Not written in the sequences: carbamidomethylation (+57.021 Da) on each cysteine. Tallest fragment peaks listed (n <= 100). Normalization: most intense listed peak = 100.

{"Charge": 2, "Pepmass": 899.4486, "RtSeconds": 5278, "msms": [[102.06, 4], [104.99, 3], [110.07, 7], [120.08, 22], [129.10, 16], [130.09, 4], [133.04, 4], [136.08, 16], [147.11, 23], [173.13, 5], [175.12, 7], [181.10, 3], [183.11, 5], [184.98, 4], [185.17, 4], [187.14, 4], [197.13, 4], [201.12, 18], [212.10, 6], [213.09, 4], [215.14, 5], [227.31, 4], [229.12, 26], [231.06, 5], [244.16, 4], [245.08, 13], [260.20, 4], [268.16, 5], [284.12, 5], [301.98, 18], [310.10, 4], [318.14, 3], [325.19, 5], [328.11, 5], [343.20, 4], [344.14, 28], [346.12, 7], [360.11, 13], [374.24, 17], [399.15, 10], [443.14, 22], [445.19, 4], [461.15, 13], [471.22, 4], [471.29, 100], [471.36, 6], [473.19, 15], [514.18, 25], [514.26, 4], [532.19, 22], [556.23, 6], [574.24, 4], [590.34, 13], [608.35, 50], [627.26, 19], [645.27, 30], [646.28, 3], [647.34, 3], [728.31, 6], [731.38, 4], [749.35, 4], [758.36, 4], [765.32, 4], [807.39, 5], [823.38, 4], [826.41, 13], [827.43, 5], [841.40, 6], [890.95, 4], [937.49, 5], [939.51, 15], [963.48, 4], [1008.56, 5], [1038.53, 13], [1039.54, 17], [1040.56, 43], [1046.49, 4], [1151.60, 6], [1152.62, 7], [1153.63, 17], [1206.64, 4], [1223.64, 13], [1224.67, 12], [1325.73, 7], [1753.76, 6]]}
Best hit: IDDETALTLW[Dioxidation]HPNLK - 90%
Precursor mass error: -6.6 ppm
Matched intensity: 62%
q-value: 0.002
Measured neutral mass: 1796.883 Da
Order not fixed by the main ion series: I1-D2
Annotation:
immonium E	102.06
immonium H	110.07
y1-H2O	129.10
y1-NH3	130.09
y1	147.11
internal LT-CO	187.14
internal LT-H2O	197.13
a2	201.12
internal PN	212.10
internal LT	215.14
b2	229.12
internal DD	231.06
internal DE	245.08
y2	260.20
internal PNL	325.19
internal DET-H2O	328.11
b3	344.14
internal DET	346.12
internal DDE	360.11
y3	374.24
a4	445.19
internal DDET	461.15
y4	471.29
b4	473.19
b5-H2O	556.23
b5	574.24
y5	608.35
b6-H2O	627.26
b6	645.27
b7	758.36
y6	826.41
b8-H2O	841.40
precursor-NH3^2	890.95
y7	939.51
y8	1040.56
y9	1153.63
y10	1224.67
y11	1325.73

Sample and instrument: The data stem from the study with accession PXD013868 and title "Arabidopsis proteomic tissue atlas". The sample was obtained from Arabidopsis thaliana. Conditions of this sample: strain: Columbia-0; genotype: wild type. Cleaved with trypsin. Fragmentation was carried out by HCD, with Q Exactive HF as the instrument.